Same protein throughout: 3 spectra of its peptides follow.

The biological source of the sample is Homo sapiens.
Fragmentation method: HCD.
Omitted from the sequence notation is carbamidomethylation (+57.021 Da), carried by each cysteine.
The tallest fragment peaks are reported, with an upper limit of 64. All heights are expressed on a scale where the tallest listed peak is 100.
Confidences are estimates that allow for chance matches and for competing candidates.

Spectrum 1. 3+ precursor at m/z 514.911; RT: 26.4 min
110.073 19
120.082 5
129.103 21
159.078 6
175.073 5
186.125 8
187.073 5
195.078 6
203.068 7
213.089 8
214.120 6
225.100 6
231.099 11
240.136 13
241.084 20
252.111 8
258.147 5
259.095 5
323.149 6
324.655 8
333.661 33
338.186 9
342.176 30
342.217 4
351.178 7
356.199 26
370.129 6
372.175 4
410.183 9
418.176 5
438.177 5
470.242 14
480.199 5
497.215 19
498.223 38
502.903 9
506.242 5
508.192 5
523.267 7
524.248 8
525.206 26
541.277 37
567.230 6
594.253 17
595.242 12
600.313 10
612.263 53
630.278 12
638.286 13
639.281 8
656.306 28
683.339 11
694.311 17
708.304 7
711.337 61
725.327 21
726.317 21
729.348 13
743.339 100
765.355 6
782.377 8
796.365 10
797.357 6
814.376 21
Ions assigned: 356.199 = y3 +HSL, 470.242 = y4 +N, 541.277 = y5 +A, 656.306 = y6 +D, 743.339 = y7 +S, 372.175 = y7^2, 814.376 = y8 +A, 259.095 = b2 +EE, 630.278 = b5 +EKN, 729.348 = b6 +V, 338.186 = y3-H2O, 523.267 = y5-H2O, 524.248 = y5-NH3, 639.281 = y6-NH3, 725.327 = y7-H2O, 726.317 = y7-NH3, 796.365 = y8-H2O, 797.357 = y8-NH3, 241.084 = b2-H2O, 370.129 = b3-H2O, 498.223 = b4-H2O, 612.263 = b5-H2O, 711.337 = b6-H2O, 782.377 = b7-H2O, 231.099 = a2, 159.078 = AS internal, 175.073 = SD-CO internal, 186.125 = NV-CO internal, 187.073 = DA internal, 203.068 = SD internal, 214.120 = NV internal, 225.100 = HS internal, 240.136 = EK-H2O internal, 252.111 = NH internal, 258.147 = EK internal, 323.149 = ANH internal, 342.217 = KNV internal, 410.183 = ANHS internal, 438.177 = DANH internal, 110.073 = imm. H
Best match: EEEKNVASDANHSL 99%

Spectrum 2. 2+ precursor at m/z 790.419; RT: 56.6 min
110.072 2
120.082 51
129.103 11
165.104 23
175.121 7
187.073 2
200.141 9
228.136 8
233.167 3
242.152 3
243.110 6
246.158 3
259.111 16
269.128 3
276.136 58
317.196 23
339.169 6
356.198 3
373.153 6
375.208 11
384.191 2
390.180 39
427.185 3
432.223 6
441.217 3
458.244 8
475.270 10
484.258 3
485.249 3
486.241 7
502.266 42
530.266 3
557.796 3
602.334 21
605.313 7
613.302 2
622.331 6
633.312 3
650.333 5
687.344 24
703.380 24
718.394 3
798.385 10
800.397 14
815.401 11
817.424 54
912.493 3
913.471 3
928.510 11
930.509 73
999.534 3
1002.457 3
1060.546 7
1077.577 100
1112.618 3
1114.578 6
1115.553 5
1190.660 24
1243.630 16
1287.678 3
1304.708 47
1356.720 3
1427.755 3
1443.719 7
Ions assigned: 175.121 = y1 +R, 246.158 = y2 +A, 317.196 = y3 +A, 432.223 = y4 +D, 602.334 = y6 +GL, 703.380 = y7 +T, 817.424 = y8 +N, 930.509 = y9 +L, 1077.577 = y10 +F, 1190.660 = y11 +L, 1304.708 = y12 +N, 276.136 = b2 +FQ, 390.180 = b3 +N, 650.333 = b5 +LF, 800.397 = y8-NH3, 912.493 = y9-H2O, 1060.546 = y10-NH3, 1287.678 = y12-NH3, 259.111 = b2-NH3, 373.153 = b3-NH3, 486.241 = b4-NH3, 633.312 = b5-NH3, 187.073 = DA internal, 200.141 = NL-CO internal, 228.136 = NL internal, 243.110 = QN internal, 356.198 = QNL internal, 375.208 = NLF internal, 120.082 = imm. F
Best match: FQNLFLNTGLDAAR 99%

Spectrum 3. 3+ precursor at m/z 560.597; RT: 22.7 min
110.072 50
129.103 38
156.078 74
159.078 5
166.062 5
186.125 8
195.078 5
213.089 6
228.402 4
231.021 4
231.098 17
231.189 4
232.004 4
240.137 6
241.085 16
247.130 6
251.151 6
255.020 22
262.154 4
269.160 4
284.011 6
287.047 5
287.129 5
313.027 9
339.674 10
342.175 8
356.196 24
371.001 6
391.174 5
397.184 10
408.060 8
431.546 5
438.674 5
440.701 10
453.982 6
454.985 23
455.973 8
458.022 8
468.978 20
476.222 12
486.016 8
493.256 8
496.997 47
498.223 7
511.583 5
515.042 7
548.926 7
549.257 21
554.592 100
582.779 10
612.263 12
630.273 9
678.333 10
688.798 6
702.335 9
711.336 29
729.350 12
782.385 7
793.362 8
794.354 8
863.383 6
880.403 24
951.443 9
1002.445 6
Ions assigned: 156.078 = y1 +H, 269.160 = y2 +L, 356.196 = y3 +S, 493.256 = y4 +H, 247.130 = y4^2, 678.333 = y6 +AN, 339.674 = y6^2, 793.362 = y7 +D, 397.184 = y7^2, 880.403 = y8 +S, 440.701 = y8^2, 951.443 = y9 +A, 476.222 = y9^2, 582.779 = y11^2 +NV, 711.336 = y13^2 +EK, 630.273 = b5, 729.350 = b6 +V, 1002.445 = b9 +ASD, 251.151 = y2-H2O, 863.383 = y8-NH3, 702.335 = y13-H2O^2, 241.085 = b2-H2O, 498.223 = b4-H2O, 612.263 = b5-H2O, 782.385 = b7-H2O, 231.098 = a2, 554.592 = parent-H2O^3, 159.078 = AS internal, 110.072 = imm. H
Best match: EEEKNVASDANHSLH 99%

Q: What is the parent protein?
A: Zinc finger and BTB domain-containing protein 39 (ZBTB39, O15060).

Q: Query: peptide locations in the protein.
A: FQNLFLNTGLDAAR (55-68), EEEKNVASDANHSL (184-197), EEEKNVASDANHSLH (184-198).

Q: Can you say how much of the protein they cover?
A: 4% of the sequence (29 out of 712 residues).